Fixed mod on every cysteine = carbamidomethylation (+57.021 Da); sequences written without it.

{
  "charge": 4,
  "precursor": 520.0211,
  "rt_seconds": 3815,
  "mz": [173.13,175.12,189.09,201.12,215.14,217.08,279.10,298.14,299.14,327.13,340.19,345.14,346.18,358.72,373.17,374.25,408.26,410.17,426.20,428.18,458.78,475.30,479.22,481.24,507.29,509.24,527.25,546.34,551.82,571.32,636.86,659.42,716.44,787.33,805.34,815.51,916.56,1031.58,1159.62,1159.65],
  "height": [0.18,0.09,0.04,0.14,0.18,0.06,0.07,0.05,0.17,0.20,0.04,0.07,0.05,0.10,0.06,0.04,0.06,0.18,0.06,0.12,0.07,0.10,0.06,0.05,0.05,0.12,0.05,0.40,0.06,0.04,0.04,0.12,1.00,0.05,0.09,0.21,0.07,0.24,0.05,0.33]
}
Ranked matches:
1) YYTVYDLGADTVGIATAKR (confidence 0.99)
Modifications: none
Elemental formula: C94H145N23O30
Monoisotopic mass: 2076.0528 Da
Precursor mass error: +1.2 ppm
Protein match: Peptidase A1 domain-containing protein (SMACR_03712, A0A8S8ZYK3)
Order not fixed by the main ion series: Y5-D6, A17-K18
Identified fragments: 716.44 is y7 | 546.34 is y5 | 1159.65 is y12 | 1031.58 is y10 | 815.51 is y8 | 327.13 is b2 | 173.13 is internal TV-28 | 410.17 is b3-18 | 299.14 is a2 | 201.12 is internal TV | 509.24 is b4-18 | 428.18 is b3 | 659.42 is y6 | 475.30 is y4 | 358.72 is y7^2+ | 175.12 is y1 | 805.34 is b6 | 345.14 is internal GADT | 279.10 is internal YD | 458.78 is y9^2+ | 916.56 is y9 | 408.26 is y8^2+ | 551.82 is y11^2+ | 217.08 is internal DT | 373.17 is internal DTVG | 479.22 is internal TVYD | 507.29 is y10-18^2+ | 527.25 is b4 | 787.33 is b6-18 | 571.32 is y12-18^2+ | 374.25 is y3 | 189.09 is internal DT-28 | 636.86 is y13^2+

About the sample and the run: The sample was sourced from Sordaria macrospora. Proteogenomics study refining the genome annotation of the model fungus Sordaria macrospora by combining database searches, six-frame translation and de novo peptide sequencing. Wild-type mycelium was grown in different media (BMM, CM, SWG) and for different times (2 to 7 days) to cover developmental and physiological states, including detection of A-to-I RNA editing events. Experimental condition: strain: R19027 (wild type); genotype: wild type; genome: PRJNA391581; material: mycelium; time: 7 days; medium: BMM liquid medium; method: trypsin digestion, pH 8. Protease for the digest: trypsin.